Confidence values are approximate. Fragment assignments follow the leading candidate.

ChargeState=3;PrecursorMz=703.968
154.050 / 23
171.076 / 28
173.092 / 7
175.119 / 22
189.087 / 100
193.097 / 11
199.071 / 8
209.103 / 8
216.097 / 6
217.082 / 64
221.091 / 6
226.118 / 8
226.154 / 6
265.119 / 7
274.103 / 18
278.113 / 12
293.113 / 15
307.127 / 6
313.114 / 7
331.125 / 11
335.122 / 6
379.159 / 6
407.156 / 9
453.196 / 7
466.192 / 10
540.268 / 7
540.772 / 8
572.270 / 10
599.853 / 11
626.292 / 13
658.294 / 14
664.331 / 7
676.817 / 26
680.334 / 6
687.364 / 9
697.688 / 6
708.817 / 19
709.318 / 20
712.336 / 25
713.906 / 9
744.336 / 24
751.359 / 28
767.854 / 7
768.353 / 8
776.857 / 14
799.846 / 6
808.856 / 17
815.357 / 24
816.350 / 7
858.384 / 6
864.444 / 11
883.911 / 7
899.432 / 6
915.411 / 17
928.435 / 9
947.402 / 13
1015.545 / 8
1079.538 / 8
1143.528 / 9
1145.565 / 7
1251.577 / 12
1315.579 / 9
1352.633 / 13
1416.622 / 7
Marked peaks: 175.119 (y1+), 453.196 (y3+), 815.357 (y6+), 928.435 (y7+), 1143.528 (y9+), 572.270 (y9++), 1315.579 (y11+), 658.294 (y11++), 1416.622 (y12+), 708.817 (y12++), 744.336 (y13++), 808.856 (y14++), 947.402 (y17++), 217.082 (b2+), 274.103 (b3+), 331.125 (b4+), 664.331 (y5-CH4SO+), 751.359 (y6-CH4SO+), 864.444 (y7-CH4SO+), 1079.538 (y9-CH4SO+), 540.268 (y9-CH4SO++), 1251.577 (y11-CH4SO+), 626.292 (y11-CH4SO++), 1352.633 (y12-CH4SO+), 676.817 (y12-CH4SO++), 712.336 (y13-CH4SO++), 776.857 (y14-CH4SO++), 799.846 (y14-H2O++), 915.411 (y17-CH4SO++), 199.071 (b2-H2O+), 313.114 (b4-H2O+), 189.087 (a2+), 173.092 (internal AT), 193.097 (internal GY-CO), 216.097 (internal SQ), 221.091 (internal GY), 265.119 (internal YE-CO), 278.113 (internal GGY), 293.113 (internal YE), 407.156 (internal EGGY), 540.772 (y9-CH4SO++ M+1), 709.318 (y12++ M+1)
Proposed sequence: SEGGYEATGDSQISM(ox)KM(ox)MR
Confidence: 50%
Alternatives: SEGGYEATGDSQISM(ox)KMM(ox)R (confidence 45%)
Observed mass: 2108.882 Da

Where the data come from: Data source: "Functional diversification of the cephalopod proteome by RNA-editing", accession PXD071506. Organisms in this study: Homo sapiens and Doryteuthis pealeii. The study examines how extensive ADAR-mediated RNA editing (protein recoding) in the squid Doryteuthis pealeii reshapes the proteome, covering protein abundance, stability, subcellular localization, post-translational modifications and enzyme activity. It uses multi-protease abundance proteomics, phosphoproteomics and solvent-shift assays, with follow-up functional work on edited variants of the E3 ligase MARCHF5. The sample was digested using trypsin. Acquisition: HCD on Orbitrap Exploris 480.